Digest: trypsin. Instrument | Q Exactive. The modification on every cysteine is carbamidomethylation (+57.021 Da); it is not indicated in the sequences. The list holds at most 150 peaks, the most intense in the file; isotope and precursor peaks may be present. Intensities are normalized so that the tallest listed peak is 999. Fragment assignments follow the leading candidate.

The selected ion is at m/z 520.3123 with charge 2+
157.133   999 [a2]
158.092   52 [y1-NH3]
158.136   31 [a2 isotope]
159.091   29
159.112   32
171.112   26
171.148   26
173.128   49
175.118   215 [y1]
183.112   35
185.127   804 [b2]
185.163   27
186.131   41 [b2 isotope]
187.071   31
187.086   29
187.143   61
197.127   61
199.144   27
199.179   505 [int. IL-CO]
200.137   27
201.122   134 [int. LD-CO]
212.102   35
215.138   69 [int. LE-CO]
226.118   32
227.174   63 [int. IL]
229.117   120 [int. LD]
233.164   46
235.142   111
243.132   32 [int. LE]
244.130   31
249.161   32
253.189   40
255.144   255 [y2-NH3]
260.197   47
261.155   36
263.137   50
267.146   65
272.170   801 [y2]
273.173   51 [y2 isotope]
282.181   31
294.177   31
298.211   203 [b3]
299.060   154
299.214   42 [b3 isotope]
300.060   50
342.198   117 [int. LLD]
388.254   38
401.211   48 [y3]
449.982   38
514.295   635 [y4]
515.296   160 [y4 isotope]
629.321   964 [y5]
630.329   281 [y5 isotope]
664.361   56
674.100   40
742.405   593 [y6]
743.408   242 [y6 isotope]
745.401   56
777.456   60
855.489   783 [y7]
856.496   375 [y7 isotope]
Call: AILLDLEPR
Conf.: 0.99
Modifications: none; Formula: C47H82N12O14; Calculated monoisotopic mass: 1038.6073 Da; Error: +2.6 ppm; Bonds covered: 7 of 8; Order not shown by the fragments: A1-I2